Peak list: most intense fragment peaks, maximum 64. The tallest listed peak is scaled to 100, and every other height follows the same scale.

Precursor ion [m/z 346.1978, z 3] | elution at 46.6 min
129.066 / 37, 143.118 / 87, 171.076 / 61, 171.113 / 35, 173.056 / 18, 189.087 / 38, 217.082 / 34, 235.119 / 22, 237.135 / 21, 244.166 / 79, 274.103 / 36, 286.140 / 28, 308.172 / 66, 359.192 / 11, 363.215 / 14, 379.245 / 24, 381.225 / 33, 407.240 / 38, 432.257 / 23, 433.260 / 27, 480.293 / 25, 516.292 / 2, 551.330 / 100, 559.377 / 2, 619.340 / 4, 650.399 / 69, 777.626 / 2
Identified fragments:
mz,ion
551.330,y5
143.118,internal GL-CO
244.166,y2
650.399,y6
308.172,internal AVH
407.240,internal VAVH
189.087,a2
274.103,b3
171.113,internal GL
217.082,b2
381.225,y3
286.140,internal DGL
480.293,y4
235.119,internal HP
237.135,internal VH
173.056,internal DG
363.215,y3-H2O
Candidates:
- TDGLVAVHPK - confident
Chemical formula: C46H77N13O14 | Precursor error: +0.3 ppm | Share of listed intensity explained: 79% | Bonds covered: 7 of 9 | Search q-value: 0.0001 | From protein: ATP-dependent DNA/RNA helicase DHX36 (DHX36, Q9H2U1) | Protein's organism: Homo sapiens

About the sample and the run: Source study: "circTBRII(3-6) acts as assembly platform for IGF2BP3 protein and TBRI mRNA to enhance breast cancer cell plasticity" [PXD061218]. The sample derives from Homo sapiens. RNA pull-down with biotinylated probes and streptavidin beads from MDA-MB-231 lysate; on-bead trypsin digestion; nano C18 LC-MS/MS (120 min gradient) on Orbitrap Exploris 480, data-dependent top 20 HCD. The peptides come from proteins digested with trypsin. Peptides were fragmented with HCD and the spectra were recorded on Orbitrap Exploris 480.